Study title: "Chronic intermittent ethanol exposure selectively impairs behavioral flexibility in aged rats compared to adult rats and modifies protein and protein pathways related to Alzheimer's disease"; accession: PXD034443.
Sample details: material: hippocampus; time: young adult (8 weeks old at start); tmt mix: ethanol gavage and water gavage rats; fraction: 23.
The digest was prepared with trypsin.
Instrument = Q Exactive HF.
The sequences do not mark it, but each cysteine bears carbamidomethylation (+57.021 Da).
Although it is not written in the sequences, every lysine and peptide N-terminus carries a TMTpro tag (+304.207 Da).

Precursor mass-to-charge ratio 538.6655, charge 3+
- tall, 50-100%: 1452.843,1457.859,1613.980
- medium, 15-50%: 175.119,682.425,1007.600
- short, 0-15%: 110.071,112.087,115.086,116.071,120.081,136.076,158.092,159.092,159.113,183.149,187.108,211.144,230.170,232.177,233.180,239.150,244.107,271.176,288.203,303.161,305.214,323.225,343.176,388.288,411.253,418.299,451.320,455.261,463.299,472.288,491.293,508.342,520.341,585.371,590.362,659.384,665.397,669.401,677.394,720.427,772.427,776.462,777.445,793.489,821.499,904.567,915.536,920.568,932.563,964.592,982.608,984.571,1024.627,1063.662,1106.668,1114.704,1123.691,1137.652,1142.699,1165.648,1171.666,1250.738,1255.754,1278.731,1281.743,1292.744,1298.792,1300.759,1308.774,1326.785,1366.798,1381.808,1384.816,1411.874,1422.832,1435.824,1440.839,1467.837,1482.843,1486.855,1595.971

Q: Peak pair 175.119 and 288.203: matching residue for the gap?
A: The match is leucine or isoleucine (L/I): gap 113.084, residue mass 113.084.

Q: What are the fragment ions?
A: 112.09 [R-NH3 immonium], 158.09 [y1-NH3], 159.09 [W immonium], 175.12 [y1], 271.18 [y2-NH3], 288.20 [y2], 305.21 [cleaved tag], 411.25 [y7-NH3++], 455.26 [y4-NH3], 463.30 [a1], 472.29 [y4], 491.29 [b1], 585.37 [y5], 590.36 [b2], 659.38 [b3-H2O], 665.40 [y6-NH3], 677.39 [b3], 682.43 [y6], 776.46 [b4], 821.50 [y7-NH3], 904.57 [a5], 915.54 [b5-NH3], 920.57 [y8-NH3], 932.56 [b5], 1007.60 [y9-NH3], 1024.63 [y9], 1106.67 [y10-NH3], 1114.70 [a7], 1123.69 [y10], 1142.70 [b7], 1298.79 [a9], 1308.77 [b9-H2O], 1326.79 [b9], 1422.83 [b10-NH3], 1613.98 [prec]

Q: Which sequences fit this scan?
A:
1) WVSVRPLPSIR (99%)